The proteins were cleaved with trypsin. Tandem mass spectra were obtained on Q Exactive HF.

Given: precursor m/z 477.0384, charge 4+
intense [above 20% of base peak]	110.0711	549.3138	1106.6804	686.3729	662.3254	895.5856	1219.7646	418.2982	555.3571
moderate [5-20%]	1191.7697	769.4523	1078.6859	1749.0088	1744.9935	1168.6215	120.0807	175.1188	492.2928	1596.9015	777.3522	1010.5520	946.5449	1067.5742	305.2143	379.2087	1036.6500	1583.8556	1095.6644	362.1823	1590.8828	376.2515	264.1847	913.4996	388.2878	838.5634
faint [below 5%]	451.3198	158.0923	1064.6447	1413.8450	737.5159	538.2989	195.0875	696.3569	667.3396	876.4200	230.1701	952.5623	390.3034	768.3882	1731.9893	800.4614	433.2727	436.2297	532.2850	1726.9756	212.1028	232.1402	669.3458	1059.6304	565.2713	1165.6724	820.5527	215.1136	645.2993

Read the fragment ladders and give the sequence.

The neutral mass of the precursor (m/z 477.0384, 4+) is 1904.124 Da.

We read the y series from the C-terminus, starting from water plus a proton (19.018):
y1 175.1188: +156.1010 = R
y2 232.1402: +57.0214 = G
y3 379.2087: +147.0685 = F
y4 492.2928: +113.0841 = L/I
y5 549.3138: +57.0210 = G
y6 686.3729: +137.0591 = H
y8 913.4996: +227.1267 = a mass that would fit A + R, or L/I + N, or Q + V
y9 1010.5520: +97.0524 = P
y10 1067.5742: +57.0222 = G
y11 1168.6215: +101.0473 = T
From the last y ion to the intact peptide (MH+): 736.51 = K(+304.21) with the terminal +304.21

b series, read from the N-terminus, beginning at a proton (1.007):
b1 737.5159: +736.5086 = K(+304.21) with the terminal +304.21
b2 838.5634: +101.0475 = T
b3 895.5856: +57.0222 = G
b5 1106.6804: +211.0948 = a mass that would fit N + P
b6 1219.7646: +113.0842 = L/I
b8 1413.8450: +194.0804 = a mass that would fit G + H

b 1106.6804 plus y 913.4996 differs from the neutral mass plus two protons by 114.04 = N

The peptide comes out as [TMTpro]-K[TMTpro]TGPNLHGLFGR, calculated mass 1904.124 Da. Telling L from I takes more than these masses.

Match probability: 99%
Annotated peaks: {"imm. H": 110.0711, "y5": 549.3138, "b5": 1106.6804, "y6": 686.3729, "b3": 895.5856, "b6": 1219.7646, "a6": 1191.7697, "a5": 1078.6859, "y11": 1168.6215, "imm. F": 120.0807, "y1": 175.1188, "y4": 492.2928, "y9": 1010.5520, "y10": 1067.5742, "tag ion": 305.2143, "y3": 379.2087, "y3-NH3": 362.1823, "y8": 913.4996, "b2": 838.5634, "y1-NH3": 158.0923, "b8": 1413.8450, "b1": 737.5159, "HG internal": 195.0875, "y5-NH3": 532.2850, "PN internal": 212.1028, "y2": 232.1402, "y6-NH3": 669.3458, "b2-H2O": 820.5527, "y2-NH3": 215.1136}